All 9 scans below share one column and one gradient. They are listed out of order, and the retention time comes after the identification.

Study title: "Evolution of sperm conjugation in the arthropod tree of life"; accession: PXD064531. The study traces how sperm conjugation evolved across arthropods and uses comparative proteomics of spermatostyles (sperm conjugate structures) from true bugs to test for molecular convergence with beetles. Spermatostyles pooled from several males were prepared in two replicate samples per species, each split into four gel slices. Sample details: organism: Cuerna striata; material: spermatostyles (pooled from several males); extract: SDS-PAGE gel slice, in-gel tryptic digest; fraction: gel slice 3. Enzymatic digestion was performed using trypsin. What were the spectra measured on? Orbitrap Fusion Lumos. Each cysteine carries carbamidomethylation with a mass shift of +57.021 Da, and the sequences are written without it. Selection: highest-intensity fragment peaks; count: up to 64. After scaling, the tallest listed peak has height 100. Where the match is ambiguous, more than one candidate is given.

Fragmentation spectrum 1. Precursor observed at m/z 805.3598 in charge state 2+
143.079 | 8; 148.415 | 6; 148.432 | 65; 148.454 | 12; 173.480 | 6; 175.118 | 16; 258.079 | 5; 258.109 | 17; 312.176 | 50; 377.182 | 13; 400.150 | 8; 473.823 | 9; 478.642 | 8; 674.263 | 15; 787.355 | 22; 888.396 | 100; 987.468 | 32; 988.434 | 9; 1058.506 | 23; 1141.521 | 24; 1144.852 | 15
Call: AADFM(ox)AVTLSCDHR, probability 99%
Peak annotations: 175.118 y1 | 312.176 y2 | 674.263 y5 | 787.355 y6 | 888.396 y7 | 987.468 y8 | 1058.506 y9 | 143.079 b2 | 258.109 b3
Eluted at 59.0 min

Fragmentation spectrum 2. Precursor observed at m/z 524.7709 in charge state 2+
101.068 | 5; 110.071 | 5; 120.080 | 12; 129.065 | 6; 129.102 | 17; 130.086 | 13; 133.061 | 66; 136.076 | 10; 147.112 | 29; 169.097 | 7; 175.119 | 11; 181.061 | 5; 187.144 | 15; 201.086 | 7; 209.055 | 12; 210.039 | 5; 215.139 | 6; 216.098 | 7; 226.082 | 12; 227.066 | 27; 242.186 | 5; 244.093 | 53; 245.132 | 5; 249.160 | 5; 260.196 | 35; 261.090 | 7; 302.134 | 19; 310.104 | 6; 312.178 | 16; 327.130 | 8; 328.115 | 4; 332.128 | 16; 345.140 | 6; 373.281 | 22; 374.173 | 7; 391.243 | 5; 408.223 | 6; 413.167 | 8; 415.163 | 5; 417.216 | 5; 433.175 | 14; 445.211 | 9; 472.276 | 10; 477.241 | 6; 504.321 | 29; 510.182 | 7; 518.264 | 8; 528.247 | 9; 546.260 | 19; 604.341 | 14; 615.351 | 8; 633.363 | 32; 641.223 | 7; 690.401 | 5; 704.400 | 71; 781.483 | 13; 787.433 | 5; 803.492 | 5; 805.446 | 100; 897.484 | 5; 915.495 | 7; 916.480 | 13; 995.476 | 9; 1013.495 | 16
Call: DQTAEMLLK, probability 99%
Peak annotations: 147.112 y1 | 260.196 y2 | 373.281 y3 | 504.321 y4 | 633.363 y5 | 704.400 y6 | 805.446 y7 | 244.093 b2 | 345.140 b3 | 129.102 y1-H2O | 130.086 y1-NH3 | 242.186 y2-H2O | 615.351 y5-H2O | 787.433 y7-H2O | 915.495 y8-H2O | 916.480 y8-NH3 | 226.082 b2-H2O | 227.066 b2-NH3 | 327.130 b3-H2O | 328.115 b3-NH3 | 216.098 a2 | 201.086 int. AE | 245.132 int. ML | 261.090 int. EM | 302.134 int. TAE | 332.128 int. AEM | 374.173 int. EML | 433.175 int. TAEM | 445.211 int. AEML
Eluted at 66.0 min

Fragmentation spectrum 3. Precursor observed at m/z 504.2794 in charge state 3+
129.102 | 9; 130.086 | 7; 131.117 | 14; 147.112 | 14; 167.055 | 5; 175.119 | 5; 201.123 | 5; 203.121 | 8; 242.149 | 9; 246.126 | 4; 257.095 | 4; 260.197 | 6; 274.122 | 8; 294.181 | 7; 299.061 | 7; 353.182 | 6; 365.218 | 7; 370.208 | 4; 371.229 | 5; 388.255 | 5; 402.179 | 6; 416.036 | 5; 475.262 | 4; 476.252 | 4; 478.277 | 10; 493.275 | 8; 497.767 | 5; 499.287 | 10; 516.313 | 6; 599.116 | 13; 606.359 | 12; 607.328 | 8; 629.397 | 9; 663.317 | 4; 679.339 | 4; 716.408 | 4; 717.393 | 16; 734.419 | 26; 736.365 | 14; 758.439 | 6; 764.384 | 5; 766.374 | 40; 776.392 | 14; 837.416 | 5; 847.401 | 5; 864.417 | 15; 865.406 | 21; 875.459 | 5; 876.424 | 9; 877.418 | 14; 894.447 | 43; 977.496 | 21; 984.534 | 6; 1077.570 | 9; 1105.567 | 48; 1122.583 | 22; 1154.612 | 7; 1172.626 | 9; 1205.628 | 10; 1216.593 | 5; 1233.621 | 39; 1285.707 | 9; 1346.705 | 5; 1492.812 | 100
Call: QPLREEELQQLK, probability 99%
Peak annotations: 147.112 y1 | 260.197 y2 | 388.255 y3 | 516.313 y4 | 629.397 y5 | 758.439 y6 | 1172.626 y9 | 1285.707 y10 | 129.102 y1-H2O | 130.086 y1-NH3 | 371.229 y3-NH3 | 499.287 y4-NH3 | 1154.612 y9-H2O | 478.277 b4-NH3 | 736.365 b6-NH3 | 864.417 b7-H2O | 865.406 b7-NH3 | 977.496 b8-H2O | 1105.567 b9-H2O | 1233.621 b10-H2O | 1346.705 b11-H2O | 370.208 int. LQQ
Eluted at 58.0 min

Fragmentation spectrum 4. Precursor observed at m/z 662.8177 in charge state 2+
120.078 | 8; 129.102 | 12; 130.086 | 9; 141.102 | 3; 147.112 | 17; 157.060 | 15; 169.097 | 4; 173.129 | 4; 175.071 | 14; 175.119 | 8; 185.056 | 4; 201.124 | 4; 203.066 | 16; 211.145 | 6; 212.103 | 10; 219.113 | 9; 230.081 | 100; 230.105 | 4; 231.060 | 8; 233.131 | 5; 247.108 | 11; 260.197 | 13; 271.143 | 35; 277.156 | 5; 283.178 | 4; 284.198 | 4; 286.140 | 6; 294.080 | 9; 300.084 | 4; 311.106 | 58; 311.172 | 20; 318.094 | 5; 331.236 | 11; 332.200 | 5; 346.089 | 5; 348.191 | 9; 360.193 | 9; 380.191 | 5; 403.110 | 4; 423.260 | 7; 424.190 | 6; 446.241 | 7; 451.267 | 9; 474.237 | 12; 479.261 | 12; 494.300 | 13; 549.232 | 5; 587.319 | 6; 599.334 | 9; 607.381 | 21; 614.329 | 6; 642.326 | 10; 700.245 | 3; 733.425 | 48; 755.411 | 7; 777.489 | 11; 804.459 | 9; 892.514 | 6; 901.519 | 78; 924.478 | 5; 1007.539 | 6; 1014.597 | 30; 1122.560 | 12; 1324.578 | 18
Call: SDDDDGILYAIK, probability 99%
Peak annotations: 147.112 y1 | 260.197 y2 | 331.236 y3 | 494.300 y4 | 607.381 y5 | 777.489 y7 | 892.514 y8 | 1007.539 y9 | 1122.560 y10 | 203.066 b2 | 318.094 b3 | 129.102 y1-H2O | 130.086 y1-NH3 | 185.056 b2-H2O | 300.084 b3-H2O | 700.245 b7-H2O | 175.071 a2
Probably mixed in: YM(ox)LPAPNVYLK/2 at m/z 662.85, with 311.106 b2 | 423.260 y3 | 424.190 b3 | 733.425 y6 | 804.459 y7 | 901.519 y8 | 1014.597 y9
Eluted at 80.4 min

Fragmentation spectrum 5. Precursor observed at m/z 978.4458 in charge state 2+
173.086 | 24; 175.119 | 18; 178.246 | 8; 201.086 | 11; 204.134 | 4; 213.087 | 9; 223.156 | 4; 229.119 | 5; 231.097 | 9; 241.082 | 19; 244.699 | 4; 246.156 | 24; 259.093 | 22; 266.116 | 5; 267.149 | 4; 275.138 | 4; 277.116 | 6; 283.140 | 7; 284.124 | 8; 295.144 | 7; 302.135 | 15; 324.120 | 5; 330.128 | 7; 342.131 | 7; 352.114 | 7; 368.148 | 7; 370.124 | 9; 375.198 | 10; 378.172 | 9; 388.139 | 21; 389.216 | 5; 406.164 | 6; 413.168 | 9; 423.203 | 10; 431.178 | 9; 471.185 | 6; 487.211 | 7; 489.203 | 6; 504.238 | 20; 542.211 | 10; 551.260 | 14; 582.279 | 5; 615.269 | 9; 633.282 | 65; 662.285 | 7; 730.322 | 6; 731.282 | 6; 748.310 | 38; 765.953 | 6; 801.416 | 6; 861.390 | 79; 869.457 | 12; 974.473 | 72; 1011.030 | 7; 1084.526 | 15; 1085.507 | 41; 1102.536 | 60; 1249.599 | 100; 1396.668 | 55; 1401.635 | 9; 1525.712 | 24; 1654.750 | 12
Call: TAEEEFFQIIDEEEAR, probability 98%
Peak annotations: 175.119 y1 | 246.156 y2 | 375.198 y3 | 504.238 y4 | 633.282 y5 | 748.310 y6 | 861.390 y7 | 974.473 y8 | 1102.536 y9 | 1249.599 y10 | 1396.668 y11 | 1525.712 y12 | 1654.750 y13 | 302.135 b3 | 431.178 b4 | 487.211 y4-NH3 | 615.269 y5-H2O | 731.282 y6-NH3 | 1084.526 y9-H2O | 1085.507 y9-NH3 | 284.124 b3-H2O | 413.168 b4-H2O | 542.211 b5-H2O | 201.086 int. AE | 229.119 int. ID | 231.097 int. EE-CO | 241.082 int. EE-H2O | 259.093 int. EE | 267.149 int. FF-CO | 277.116 int. EF | 295.144 int. FF | 330.128 int. AEE | 389.216 int. FQI | 423.203 int. FFQ
Eluted at 105.0 min

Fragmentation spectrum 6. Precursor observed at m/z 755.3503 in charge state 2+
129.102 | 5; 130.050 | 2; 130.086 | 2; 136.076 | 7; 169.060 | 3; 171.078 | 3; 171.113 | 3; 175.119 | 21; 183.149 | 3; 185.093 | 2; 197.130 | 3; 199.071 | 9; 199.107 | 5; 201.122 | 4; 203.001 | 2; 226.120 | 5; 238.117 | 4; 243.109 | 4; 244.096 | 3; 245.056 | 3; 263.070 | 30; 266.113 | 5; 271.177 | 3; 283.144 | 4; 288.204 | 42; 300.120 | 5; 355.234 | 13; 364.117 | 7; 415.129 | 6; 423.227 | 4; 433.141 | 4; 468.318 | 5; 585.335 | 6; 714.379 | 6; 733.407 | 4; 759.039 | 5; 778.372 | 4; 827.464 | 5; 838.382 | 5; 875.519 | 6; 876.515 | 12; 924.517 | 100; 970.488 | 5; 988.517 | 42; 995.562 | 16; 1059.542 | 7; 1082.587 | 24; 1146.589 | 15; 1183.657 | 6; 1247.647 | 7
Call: M(ox)DTSAPLEM(ox)VDLR, probability 99%
Peak annotations: 175.119 y1 | 288.204 y2 | 778.372 y6 | 988.517 y8 | 1059.542 y9 | 1146.589 y10 | 1247.647 y11 | 263.070 b2 | 364.117 b3 | 271.177 y2-NH3 | 585.335 y5-CH4SO | 714.379 y6-CH4SO | 827.464 y7-CH4SO | 924.517 y8-CH4SO | 970.488 y8-H2O | 1082.587 y10-CH4SO | 199.071 b2-CH4SO | 245.056 b2-H2O | 300.120 b3-CH4SO | 433.141 b4-H2O
Eluted at 69.1 min

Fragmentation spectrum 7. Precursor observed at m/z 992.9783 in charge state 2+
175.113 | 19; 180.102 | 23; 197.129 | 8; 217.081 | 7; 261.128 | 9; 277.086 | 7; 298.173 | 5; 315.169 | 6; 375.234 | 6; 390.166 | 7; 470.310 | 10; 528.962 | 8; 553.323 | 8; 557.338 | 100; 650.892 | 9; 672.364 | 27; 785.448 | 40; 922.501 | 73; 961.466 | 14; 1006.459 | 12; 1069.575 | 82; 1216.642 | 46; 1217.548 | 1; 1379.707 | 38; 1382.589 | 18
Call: LM(ox)ESEYFFHLDSPVVR, probability 99%
Peak annotations: 470.310 y4 | 557.338 y5 | 672.364 y6 | 785.448 y7 | 922.501 y8 | 1069.575 y9 | 1216.642 y10 | 1379.707 y11 | 261.128 b2 | 390.166 b3 | 197.129 b2-CH4SO | 217.081 int. ES | 277.086 int. M(ox)E
Eluted at 89.5 min

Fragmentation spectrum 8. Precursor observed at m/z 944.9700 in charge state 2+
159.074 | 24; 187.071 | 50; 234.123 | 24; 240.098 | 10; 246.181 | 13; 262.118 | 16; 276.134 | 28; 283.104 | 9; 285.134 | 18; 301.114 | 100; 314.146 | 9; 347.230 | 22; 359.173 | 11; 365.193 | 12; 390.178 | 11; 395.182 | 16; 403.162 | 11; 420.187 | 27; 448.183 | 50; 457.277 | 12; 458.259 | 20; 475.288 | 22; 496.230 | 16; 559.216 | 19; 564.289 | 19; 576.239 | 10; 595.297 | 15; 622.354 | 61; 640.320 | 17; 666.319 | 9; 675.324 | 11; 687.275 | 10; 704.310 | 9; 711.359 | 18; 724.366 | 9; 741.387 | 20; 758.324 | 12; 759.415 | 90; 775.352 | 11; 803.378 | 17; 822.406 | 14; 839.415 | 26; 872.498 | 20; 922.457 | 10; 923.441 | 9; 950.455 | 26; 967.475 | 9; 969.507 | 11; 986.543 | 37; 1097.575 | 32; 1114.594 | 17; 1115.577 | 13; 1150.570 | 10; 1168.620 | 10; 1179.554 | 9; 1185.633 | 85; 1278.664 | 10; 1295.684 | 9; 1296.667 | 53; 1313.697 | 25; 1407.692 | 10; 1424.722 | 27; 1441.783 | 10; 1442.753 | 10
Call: DANFQQAQNIHFQTVK, probability 99%
Peak annotations: 246.181 y2 | 347.230 y3 | 475.288 y4 | 622.354 y5 | 759.415 y6 | 872.498 y7 | 986.543 y8 | 1114.594 y9 | 1185.633 y10 | 1313.697 y11 | 187.071 b2 | 301.114 b3 | 448.183 b4 | 576.239 b5 | 457.277 y4-H2O | 458.259 y4-NH3 | 969.507 y8-NH3 | 1097.575 y9-NH3 | 1168.620 y10-NH3 | 1295.684 y11-H2O | 1296.667 y11-NH3 | 1424.722 y12-NH3 | 283.104 b3-H2O | 559.216 b5-NH3 | 687.275 b6-NH3 | 420.187 a4 | 234.123 int. NF-CO | 262.118 int. NF | 276.134 int. FQ | 285.134 int. HF | 314.146 int. AQN | 365.193 int. NIH | 390.178 int. NFQ
Eluted at 64.3 min

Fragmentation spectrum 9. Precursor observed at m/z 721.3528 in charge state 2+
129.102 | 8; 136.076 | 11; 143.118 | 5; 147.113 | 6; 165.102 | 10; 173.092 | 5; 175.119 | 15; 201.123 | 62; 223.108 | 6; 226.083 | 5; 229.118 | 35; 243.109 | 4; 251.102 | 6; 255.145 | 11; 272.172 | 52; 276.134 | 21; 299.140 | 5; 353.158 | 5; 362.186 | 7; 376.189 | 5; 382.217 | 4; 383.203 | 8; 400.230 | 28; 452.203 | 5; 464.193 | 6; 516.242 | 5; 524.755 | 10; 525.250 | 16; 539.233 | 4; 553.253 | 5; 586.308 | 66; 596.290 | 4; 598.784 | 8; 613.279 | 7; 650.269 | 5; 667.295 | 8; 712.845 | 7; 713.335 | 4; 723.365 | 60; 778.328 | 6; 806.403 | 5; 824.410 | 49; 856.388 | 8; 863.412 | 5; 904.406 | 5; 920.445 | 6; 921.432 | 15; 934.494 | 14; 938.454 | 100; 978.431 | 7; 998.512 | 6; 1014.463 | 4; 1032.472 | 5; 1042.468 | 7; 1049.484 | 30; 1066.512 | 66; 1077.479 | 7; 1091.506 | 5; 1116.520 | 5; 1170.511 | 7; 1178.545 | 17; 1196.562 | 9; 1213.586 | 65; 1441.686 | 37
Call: DLFQNTHWQPR, probability 99%
Peak annotations: 175.119 y1 | 272.172 y2 | 400.230 y3 | 586.308 y4 | 723.365 y5 | 362.186 y5^2+ | 824.410 y6 | 938.454 y7 | 1066.512 y8 | 1213.586 y9 | 229.118 b2 | 376.189 b3 | 856.388 b7 | 1042.468 b8 | 1170.511 b9 | 255.145 y2-NH3 | 382.217 y3-H2O | 383.203 y3-NH3 | 806.403 y6-H2O | 920.445 y7-H2O | 921.432 y7-NH3 | 1049.484 y8-NH3 | 524.755 y8-H2O^2+ | 525.250 y8-NH3^2+ | 1196.562 y9-NH3 | 598.784 y9-NH3^2+ | 201.123 a2 | 712.845 parent-NH3^2+ | 1441.686 parent | 243.109 int. QN | 276.134 int. FQ | 353.158 int. NTH | 452.203 int. HWQ | 539.233 int. NTHW | 553.253 int. THWQ
Eluted at 71.1 min